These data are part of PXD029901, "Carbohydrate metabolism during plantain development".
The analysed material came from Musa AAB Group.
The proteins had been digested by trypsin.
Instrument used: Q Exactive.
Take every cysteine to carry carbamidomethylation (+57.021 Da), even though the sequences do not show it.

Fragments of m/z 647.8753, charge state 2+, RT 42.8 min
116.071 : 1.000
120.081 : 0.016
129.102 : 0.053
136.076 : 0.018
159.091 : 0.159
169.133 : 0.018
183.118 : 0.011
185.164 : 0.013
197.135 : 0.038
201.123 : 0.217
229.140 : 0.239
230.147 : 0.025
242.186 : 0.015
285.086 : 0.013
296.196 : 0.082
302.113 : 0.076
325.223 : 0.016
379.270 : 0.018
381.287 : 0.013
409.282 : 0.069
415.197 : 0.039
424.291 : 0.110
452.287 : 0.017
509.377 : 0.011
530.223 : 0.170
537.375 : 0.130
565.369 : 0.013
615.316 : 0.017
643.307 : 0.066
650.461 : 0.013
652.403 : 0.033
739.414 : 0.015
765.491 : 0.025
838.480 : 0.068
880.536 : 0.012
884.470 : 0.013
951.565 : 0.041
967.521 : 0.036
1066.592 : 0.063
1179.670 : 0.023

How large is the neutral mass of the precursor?
1293.736 Da; that is (m/z − 1.00728) times 2.

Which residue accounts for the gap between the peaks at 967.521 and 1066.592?
Delta = 99.071; match: valine (V) (residue mass 99.068).

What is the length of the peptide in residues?
A total of 11 residues.

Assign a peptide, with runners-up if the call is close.
DIWDIKPVVLP
Confidence: strong
Lower-ranked matches: none found

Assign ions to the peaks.
116.071  y1
159.091  immonium W
201.123  a2
242.186  int(IK)
296.196  int(PVV)
302.113  int(WD)
325.223  int(KPV)
409.282  y4-H2O
415.197  b3
424.291  int(KPVV)
530.223  b4
615.316  a5
643.307  b5
967.521  b8
1066.592  b9
1179.670  b10

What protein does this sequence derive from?
Alpha-1,4 glucan phosphorylase (GSMUA_145150.1, A0A804IYT3, Musa acuminata), residues 988 to 998.

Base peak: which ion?
m/z 116.071 = y1; the last residue (P), charge 1+.